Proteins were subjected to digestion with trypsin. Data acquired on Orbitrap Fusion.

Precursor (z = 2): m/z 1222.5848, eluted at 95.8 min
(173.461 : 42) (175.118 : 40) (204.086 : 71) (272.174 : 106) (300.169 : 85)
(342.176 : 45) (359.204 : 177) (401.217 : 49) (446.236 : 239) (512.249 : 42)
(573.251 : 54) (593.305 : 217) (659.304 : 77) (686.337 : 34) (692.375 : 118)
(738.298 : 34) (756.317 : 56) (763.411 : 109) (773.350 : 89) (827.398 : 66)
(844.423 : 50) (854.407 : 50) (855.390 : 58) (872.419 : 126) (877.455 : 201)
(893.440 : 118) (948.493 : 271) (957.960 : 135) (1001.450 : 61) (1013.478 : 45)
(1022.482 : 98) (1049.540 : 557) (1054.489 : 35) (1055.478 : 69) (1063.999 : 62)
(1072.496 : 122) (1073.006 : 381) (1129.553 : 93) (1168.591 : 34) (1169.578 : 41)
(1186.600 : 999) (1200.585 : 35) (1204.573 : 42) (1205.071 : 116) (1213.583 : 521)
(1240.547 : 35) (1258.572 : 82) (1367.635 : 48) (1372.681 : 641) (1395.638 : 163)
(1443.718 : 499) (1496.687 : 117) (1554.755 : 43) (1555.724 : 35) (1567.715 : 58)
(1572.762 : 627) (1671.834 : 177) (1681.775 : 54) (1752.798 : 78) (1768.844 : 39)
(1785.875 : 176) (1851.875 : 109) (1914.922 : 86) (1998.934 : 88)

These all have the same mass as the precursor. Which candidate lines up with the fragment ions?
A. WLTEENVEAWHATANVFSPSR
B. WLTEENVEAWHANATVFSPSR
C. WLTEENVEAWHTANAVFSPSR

Candidate C.

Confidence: 0.99
What each peak is: 175.118 -> y1+ | 272.174 -> a2+ | 300.169 -> b2+ | 342.176 -> y3-NH3+ | 359.204 -> y3+ | 401.217 -> b3+ | 446.236 -> y4+ | 512.249 -> b4-H2O+ | 593.305 -> y5+ | 659.304 -> b5+ | 692.375 -> y6+ | 756.317 -> b6-NH3+ | 763.411 -> y7+ | 773.350 -> b6+ | 844.423 -> a7+ | 854.407 -> b7-H2O+ | 855.390 -> b7-NH3+ | 872.419 -> b7+ | 877.455 -> y8+ | 893.440 -> y16++ | 948.493 -> y9+ | 957.960 -> y17++ | 1001.450 -> b8+ | 1013.478 -> y18-H2O++ | 1022.482 -> y18++ | 1049.540 -> y10+ | 1054.489 -> b9-H2O+ | 1055.478 -> b9-NH3+ | 1063.999 -> y19-H2O++ | 1072.496 -> b9+ | 1073.006 -> y19++ | 1129.553 -> y20++ | 1168.591 -> y11-H2O+ | 1169.578 -> y11-NH3+ | 1186.600 -> y11+ | 1213.583 -> precursor-H2O++ | 1258.572 -> b10+ | 1367.635 -> a11+ | 1372.681 -> y12+ | 1395.638 -> b11+ | 1443.718 -> y13+ | 1496.687 -> b12+ | 1554.755 -> y14-H2O+ | 1555.724 -> y14-NH3+ | 1567.715 -> b13+ | 1572.762 -> y14+ | 1671.834 -> y15+ | 1681.775 -> b14+ | 1752.798 -> b15+ | 1768.844 -> y16-NH3+ | 1785.875 -> y16+ | 1851.875 -> b16+ | 1914.922 -> y17+ | 1998.934 -> b17+